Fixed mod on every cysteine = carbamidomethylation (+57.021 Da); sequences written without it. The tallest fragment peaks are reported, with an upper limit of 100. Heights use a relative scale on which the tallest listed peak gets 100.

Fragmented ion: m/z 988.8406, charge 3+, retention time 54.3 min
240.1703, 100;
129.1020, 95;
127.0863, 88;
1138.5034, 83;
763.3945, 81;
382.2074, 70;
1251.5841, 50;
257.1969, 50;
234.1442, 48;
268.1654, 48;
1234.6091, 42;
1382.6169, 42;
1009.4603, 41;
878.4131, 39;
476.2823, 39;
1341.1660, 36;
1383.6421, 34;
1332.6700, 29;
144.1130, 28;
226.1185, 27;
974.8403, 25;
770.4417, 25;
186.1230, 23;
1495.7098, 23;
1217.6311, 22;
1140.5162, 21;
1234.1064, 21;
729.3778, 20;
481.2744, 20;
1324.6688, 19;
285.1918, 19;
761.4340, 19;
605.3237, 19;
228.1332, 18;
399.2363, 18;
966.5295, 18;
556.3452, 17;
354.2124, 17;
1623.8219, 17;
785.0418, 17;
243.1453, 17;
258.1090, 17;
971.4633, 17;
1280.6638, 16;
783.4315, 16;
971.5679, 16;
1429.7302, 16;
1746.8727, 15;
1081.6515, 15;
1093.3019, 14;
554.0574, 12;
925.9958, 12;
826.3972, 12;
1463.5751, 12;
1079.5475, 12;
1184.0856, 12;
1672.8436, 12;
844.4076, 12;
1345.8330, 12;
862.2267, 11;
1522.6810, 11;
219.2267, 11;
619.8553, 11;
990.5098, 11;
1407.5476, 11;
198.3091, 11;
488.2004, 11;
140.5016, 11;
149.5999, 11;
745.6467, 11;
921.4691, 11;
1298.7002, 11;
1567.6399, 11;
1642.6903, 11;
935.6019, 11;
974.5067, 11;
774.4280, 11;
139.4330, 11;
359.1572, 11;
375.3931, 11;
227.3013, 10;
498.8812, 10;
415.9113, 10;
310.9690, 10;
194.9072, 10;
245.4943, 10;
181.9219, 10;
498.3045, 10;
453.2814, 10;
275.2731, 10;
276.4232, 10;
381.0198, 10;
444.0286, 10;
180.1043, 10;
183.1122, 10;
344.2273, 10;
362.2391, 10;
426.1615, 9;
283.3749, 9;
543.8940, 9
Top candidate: (carb)-KLNVTEQEKIDKLMIEMDGTENKSK
Reliability: secure
Mods: carbamylation on the N-terminus | Formula: C124H214N34O45S2 | Theoretical neutral mass: 2963.4944 Da | Share of listed intensity explained: 42% | Observed mass: 2963.500 Da | Order taken from the database: K1-L2, T5-E8, K9-K12, G19-T20, S24-K25
Interpreted peaks: 129.1020 -> y1-H2O | 1138.5034 -> y10 | 763.3945 -> y7 | 1251.5841 -> y11 | 257.1969 -> a2 | 234.1442 -> y2 | 268.1654 -> b2-NH3 | 1234.6091 -> y21²⁺+i | 1382.6169 -> y12 | 1009.4603 -> y9 | 878.4131 -> y8 | 476.2823 -> y4 | 144.1130 -> a1 | 1495.7098 -> y13 | 1234.1064 -> y21²⁺ | 481.2744 -> b4-NH3 | 1324.6688 -> b11-NH3 | 285.1918 -> b2 | 605.3237 -> y5 | 399.2363 -> b3 | 783.4315 -> b13-NH3²⁺ | 990.5098 -> y17²⁺ | 488.2004 -> int(TEQE) | 359.1572 -> int(TEQ) | 498.3045 -> b4 | 344.2273 -> y3-H2O | 362.2391 -> y3

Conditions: Taxon: Homo sapiens. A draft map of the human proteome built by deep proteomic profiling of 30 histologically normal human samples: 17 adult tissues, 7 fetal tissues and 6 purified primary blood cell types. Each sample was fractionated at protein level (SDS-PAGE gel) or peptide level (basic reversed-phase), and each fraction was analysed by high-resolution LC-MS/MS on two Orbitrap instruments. Recorded for this sample: clinical group: histologically normal; time: fetal; material: ovary; extract: basic reversed-phase peptide fractionation; method: basic reversed-phase fractionation, LTQ Orbitrap Elite; fraction: 06. Digest: trypsin. Which fragmentation method? HCD.